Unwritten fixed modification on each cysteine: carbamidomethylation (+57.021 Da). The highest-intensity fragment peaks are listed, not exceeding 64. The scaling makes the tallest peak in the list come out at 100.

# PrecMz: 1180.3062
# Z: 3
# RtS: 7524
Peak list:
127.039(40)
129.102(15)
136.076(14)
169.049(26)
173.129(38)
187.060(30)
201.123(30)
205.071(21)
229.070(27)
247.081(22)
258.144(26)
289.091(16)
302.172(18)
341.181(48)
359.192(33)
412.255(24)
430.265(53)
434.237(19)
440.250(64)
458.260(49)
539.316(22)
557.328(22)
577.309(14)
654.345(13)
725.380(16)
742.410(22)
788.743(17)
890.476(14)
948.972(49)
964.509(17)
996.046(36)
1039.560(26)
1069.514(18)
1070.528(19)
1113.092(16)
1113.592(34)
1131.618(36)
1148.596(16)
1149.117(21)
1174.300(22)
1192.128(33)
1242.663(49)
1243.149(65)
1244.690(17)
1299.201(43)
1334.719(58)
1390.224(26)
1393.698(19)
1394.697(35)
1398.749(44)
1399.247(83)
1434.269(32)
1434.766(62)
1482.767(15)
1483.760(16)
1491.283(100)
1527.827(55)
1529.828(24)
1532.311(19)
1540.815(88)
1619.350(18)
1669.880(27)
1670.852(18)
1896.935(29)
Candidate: SLTGVVNAQALTSAFSPHTKPWIGLAEALGTLMR picked at isotope +1
Confidence: high
Calculated mass: 3536.8814 Da
Intensity explained: 68%
Precursor neutral mass: 3537.897 Da (M+1 peak)
Fragment ions: 173.129 (a2), 201.123 (b2), 258.144 (internal TGV), 302.172 (b3), 341.181 (b4-H2O), 359.192 (b4), 430.265 (a5), 440.250 (b5-H2O), 458.260 (b5), 539.316 (b6-H2O), 557.328 (b6), 577.309 (y5), 654.345 (b7-NH3), 725.380 (b8-NH3), 742.410 (b8), 890.476 (y8), 996.046 (y18++), 1039.560 (y19++), 1113.092 (y20++), 1113.592 (y11-H2O), 1131.618 (y11), 1148.596 (y21++), 1174.300 (prec-NH3+++), 1192.128 (y22++), 1242.663 (b13), 1244.690 (y12), 1299.201 (y24++), 1334.719 (y25++), 1390.224 (y26-NH3++), 1398.749 (y26++), 1399.247 (y26++ 13C), 1434.269 (y27++), 1434.766 (y27++ 13C), 1482.767 (y28-NH3++), 1491.283 (y28++), 1527.827 (y14), 1532.311 (y29-NH3++), 1540.815 (y29++)

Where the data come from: Species sampled: Homo sapiens. Recorded for this sample: strain: HEK293; material: cells; method: affinity purification LC-MS/MS, Q Exactive. The proteins were cleaved with trypsin. Ion dissociation was performed by HCD.